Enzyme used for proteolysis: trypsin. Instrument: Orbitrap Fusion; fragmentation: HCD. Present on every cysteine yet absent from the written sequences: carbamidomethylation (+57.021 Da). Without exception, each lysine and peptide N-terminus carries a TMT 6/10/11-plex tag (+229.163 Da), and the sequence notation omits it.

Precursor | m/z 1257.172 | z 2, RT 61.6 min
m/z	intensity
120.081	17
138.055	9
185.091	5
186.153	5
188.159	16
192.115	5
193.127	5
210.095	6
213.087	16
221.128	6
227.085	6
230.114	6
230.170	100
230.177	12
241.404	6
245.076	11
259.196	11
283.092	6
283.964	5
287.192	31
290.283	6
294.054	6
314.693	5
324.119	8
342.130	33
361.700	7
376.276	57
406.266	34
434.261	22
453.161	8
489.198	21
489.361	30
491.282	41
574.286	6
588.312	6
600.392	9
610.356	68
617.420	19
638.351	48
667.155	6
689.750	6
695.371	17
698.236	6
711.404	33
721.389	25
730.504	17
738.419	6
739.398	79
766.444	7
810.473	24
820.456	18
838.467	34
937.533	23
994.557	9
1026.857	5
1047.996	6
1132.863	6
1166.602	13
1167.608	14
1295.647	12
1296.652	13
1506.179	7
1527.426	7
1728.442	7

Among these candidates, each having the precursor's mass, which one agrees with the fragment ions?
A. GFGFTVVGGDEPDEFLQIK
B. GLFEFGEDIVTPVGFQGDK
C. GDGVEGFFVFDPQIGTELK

Answer: A (GFGFTVVGGDEPDEFLQIK).

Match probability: 99%
Identified fragments:
mz,ion
120.081,imm(F)
185.091,internal-PD-CO
213.087,internal-PD
230.170,tag ion
245.076,internal-DE
259.196,a1
287.192,b1
324.119,internal-DEP-H2O
342.130,internal-DEP
376.276,y1
406.266,a2
434.261,b2
489.198,internal-PDEF
489.361,y2
491.282,b3
600.392,y3-NH3
610.356,a4
617.420,y3
638.351,b4
711.404,a5
721.389,b5-H2O
730.504,y4
739.398,b5
810.473,a6
820.456,b6-H2O
838.467,b6
937.533,b7
994.557,b8
1166.602,b10
1167.608,b10 M+1
1295.647,b11
1296.652,b11 M+1